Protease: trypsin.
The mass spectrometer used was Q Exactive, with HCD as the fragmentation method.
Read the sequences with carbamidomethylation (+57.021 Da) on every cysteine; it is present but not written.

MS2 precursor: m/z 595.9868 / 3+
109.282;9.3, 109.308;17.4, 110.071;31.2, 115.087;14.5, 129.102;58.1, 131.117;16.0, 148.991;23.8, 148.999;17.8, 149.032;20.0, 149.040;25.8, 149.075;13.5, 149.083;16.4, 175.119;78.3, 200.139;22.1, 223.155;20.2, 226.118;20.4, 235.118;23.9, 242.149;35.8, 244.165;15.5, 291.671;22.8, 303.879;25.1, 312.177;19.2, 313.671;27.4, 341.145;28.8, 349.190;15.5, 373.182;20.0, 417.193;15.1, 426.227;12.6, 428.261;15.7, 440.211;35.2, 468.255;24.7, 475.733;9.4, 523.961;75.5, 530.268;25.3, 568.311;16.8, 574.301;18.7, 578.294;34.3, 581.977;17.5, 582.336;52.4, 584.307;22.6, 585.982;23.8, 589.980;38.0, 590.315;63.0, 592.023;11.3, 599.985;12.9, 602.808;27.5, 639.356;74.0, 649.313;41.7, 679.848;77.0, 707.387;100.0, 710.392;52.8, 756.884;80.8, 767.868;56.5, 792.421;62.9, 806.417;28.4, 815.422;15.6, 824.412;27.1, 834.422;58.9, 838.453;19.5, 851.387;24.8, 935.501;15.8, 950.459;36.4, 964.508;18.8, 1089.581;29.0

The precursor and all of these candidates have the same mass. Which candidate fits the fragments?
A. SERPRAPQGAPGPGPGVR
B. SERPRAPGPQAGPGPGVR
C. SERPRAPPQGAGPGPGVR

Candidate B.

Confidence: 99%
Assignments: {"175.119": "y1+", "226.118": "internal PQ", "291.671": "y6++", "313.671": "b5++", "349.190": "b6++", "373.182": "b3+", "426.227": "b8++", "428.261": "y4+", "468.255": "y10++", "523.961": "y16+++", "530.268": "b10-NH3++", "574.301": "b11++", "582.336": "y6+", "589.980": "parent-H2O+++", "590.315": "parent-NH3+++", "602.808": "b12++", "639.356": "y7+", "679.848": "b14++", "707.387": "y15++", "710.392": "y8+", "756.884": "b16++", "806.417": "b17++", "834.422": "b8-NH3+", "838.453": "y9+", "935.501": "y10+", "1089.581": "y12+"}